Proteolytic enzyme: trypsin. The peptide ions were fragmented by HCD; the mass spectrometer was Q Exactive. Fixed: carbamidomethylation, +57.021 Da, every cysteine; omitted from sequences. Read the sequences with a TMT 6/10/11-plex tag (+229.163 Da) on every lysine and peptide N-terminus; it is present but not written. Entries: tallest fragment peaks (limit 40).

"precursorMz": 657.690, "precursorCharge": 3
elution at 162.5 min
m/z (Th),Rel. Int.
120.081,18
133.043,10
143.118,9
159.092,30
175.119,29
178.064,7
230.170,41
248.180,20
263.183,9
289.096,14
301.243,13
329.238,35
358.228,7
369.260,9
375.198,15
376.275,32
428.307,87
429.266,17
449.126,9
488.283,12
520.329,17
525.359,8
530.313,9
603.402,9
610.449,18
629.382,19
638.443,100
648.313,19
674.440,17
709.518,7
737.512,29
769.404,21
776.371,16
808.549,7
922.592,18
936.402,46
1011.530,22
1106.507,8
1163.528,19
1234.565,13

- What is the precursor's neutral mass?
  Take the m/z, subtract 1.00728, multiply what remains by 3, and you get 1970.048 Da.

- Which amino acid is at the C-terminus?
  R = arginine.

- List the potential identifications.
  VVPLVAGGICQCLAER
Certainty: 90%
Lower-ranked matches: none in contention

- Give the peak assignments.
  imm. C(cam) = 133.043, y1 = 175.119, whole tag = 230.170, CQ internal = 289.096, a1 = 301.243, b1 = 329.238, y3 = 375.198, b2 = 428.307, CQC internal = 449.126, y4 = 488.283, b3 = 525.359, a4 = 610.449, b4 = 638.443, y5 = 648.313, a5 = 709.518, b5 = 737.512, y6 = 776.371, b6 = 808.549, b8 = 922.592, y7 = 936.402, y9 = 1106.507, y10 = 1163.528, y11 = 1234.565